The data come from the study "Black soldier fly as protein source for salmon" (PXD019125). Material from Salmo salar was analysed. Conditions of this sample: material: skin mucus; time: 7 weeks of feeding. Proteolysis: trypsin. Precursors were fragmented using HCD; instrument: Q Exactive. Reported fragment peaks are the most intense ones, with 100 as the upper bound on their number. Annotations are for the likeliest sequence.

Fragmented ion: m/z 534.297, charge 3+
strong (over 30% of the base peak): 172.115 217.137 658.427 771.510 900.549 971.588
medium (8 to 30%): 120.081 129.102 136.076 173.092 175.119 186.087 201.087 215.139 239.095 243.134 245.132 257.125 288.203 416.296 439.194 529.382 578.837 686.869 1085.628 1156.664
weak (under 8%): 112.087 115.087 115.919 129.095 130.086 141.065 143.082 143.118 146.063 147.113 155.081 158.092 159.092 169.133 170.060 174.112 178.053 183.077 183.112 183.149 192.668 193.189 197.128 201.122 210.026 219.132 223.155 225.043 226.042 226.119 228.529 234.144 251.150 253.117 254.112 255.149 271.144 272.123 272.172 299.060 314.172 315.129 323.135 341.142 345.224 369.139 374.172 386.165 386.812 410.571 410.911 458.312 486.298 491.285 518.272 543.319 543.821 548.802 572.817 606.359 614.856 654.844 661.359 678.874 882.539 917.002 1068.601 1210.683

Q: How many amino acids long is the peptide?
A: 14 amino acid residues.

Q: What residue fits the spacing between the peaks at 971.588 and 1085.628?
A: The gap amounts to 114.040; the matching residue is asparagine (N) at residue mass 114.043.

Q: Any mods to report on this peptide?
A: Nope.

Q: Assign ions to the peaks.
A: 112.087 immonium R-NH3, 115.087 int. AA-CO, 143.082 int. AA, 158.092 y1-NH3, 173.092 int. EA-CO, 175.119 y1, 183.077 int. EA-H2O, 186.087 int. AN, 201.087 int. EA, 215.139 int. LE-CO, 217.137 a2, 243.134 int. LE, 245.132 b2, 254.112 int. EAA-H2O, 257.125 int. AAN, 272.123 int. EAA, 288.203 y2, 314.172 int. LEA, 315.129 int. NAE, 374.172 b3, 386.165 int. EAAN, 416.296 y3, 486.298 y8++, 529.382 y4, 543.319 y9++, 543.821 y9++ 13C, 578.837 y10++, 658.427 y5, 678.874 y12++, 771.510 y6, 882.539 y7-H2O, 900.549 y7, 971.588 y8, 1068.601 y9-NH3, 1085.628 y9, 1156.664 y10, 1210.683 y11-NH3

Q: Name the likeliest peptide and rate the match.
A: MLEAANAELELKIR, probability 99%